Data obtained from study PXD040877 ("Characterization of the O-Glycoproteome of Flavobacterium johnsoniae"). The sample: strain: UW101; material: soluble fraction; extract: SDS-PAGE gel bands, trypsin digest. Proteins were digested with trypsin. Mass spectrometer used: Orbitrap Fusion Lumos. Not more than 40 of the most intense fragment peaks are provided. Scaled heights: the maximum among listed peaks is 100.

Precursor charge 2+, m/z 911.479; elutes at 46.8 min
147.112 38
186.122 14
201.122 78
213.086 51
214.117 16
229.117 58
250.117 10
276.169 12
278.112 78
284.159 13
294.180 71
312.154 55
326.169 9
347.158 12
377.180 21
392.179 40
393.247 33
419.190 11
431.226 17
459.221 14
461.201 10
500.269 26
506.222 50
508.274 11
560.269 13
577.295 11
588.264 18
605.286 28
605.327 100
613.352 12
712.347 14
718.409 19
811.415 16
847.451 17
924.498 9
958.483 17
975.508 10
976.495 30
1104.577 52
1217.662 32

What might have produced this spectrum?
DLYNVIKEELPDVFK
Match confidence: 99%

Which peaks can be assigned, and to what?
147.112 y1; 186.122 internal NV-CO; 201.122 a2; 213.086 internal PD; 214.117 internal NV; 229.117 b2; 250.117 internal YN-CO; 276.169 y2-H2O; 278.112 internal YN; 294.180 y2; 312.154 internal PDV; 326.169 internal LPD; 377.180 internal YNV; 392.179 b3; 393.247 y3; 459.221 internal PDVF; 500.269 internal IKEE; 506.222 b4; 508.274 y4; 577.295 a5; 588.264 b5-NH3; 605.286 b5; 605.327 y5; 718.409 y6; 847.451 y7; 958.483 b8-NH3; 975.508 b8; 976.495 y8; 1217.662 y10